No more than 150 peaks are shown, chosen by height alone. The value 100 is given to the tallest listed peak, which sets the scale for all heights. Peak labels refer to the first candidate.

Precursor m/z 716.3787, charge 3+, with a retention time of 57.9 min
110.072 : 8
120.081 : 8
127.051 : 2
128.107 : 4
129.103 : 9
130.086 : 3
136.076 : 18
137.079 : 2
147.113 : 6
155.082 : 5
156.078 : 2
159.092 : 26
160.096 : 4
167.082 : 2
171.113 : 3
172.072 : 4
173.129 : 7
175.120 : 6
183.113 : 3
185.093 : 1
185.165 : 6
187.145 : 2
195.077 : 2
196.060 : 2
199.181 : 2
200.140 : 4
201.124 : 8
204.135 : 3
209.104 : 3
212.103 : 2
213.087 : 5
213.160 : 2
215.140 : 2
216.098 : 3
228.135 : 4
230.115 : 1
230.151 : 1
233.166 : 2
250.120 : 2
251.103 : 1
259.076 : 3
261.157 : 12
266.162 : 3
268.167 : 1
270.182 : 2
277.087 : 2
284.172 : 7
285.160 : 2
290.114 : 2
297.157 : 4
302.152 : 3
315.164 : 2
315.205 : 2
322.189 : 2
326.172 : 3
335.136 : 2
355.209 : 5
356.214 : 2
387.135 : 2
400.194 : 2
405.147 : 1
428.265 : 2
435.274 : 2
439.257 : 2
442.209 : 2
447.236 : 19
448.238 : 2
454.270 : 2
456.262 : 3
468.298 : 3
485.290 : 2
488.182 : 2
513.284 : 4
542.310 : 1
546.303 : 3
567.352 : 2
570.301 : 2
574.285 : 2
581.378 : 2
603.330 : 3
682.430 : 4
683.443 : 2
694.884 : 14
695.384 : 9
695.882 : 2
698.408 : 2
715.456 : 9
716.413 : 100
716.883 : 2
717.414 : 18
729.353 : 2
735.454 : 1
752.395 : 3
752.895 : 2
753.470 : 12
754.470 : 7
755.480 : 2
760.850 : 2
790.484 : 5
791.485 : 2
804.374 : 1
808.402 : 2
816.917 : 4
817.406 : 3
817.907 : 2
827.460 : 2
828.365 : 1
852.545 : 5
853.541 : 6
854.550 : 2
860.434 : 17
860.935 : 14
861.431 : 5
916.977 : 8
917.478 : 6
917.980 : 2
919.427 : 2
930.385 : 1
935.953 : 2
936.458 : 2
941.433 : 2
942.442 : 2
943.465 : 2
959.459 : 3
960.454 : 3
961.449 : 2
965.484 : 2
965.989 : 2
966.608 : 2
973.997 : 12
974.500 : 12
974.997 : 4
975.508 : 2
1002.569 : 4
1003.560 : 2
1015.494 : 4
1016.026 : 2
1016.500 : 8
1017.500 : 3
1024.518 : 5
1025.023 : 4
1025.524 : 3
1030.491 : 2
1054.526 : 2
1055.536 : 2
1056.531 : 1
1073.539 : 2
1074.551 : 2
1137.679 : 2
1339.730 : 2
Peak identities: 175.120 = y1 +R, 322.189 = y2 +F, 435.274 = y3 +L, 790.484 = y6 +LLE, 1002.569 = y8 +PD, 694.884 = y11 2+ +TRE, 752.395 = y12 2+ +D, 816.917 = y13 2+ +E, 860.434 = y14 2+ +S, 916.977 = y15 2+ +L, 973.997 = y16 2+ +N, 1024.518 = y17 2+ +T, 201.124 = b2 +VT, 315.164 = b3 +N, 1016.500 = b9, 546.303 = y4-H2O, 808.402 = y13-NH3 2+, 965.484 = y16-NH3 2+, 183.113 = b2-H2O, 297.157 = b3-H2O, 173.129 = a2, 326.172 = int PDL, 439.257 = int PDLL, 120.081 = imm(F), 695.384 = y11 2+ 13C, 695.882 = y11 2+ 13C2, 752.895 = y12 2+ 13C, 791.485 = y6 13C, 860.935 = y14 2+ 13C, 861.431 = y14 2+ 13C2, 917.478 = y15 2+ 13C, 917.980 = y15 2+ 13C2, 965.989 = y16-NH3 2+ 13C, 974.500 = y16 2+ 13C, 974.997 = y16 2+ 13C2, 1017.500 = b9 13C, 1025.023 = y17 2+ 13C, 1025.524 = y17 2+ 13C2
Putative IDs:
#1 VTNLSEDTREPDLLELFR [90%]
Calculated monoisotopic mass: 2146.0906 Da
Share of listed intensity explained: 29%
Order not shown by the fragments: T8-R9, P11-D12, L13-E15

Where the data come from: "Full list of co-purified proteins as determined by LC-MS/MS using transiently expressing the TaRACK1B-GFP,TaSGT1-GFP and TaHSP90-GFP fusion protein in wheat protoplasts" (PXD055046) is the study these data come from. organism=Triticum aestivum. Digestion enzyme: trypsin. Spectra were acquired by HCD fragmentation.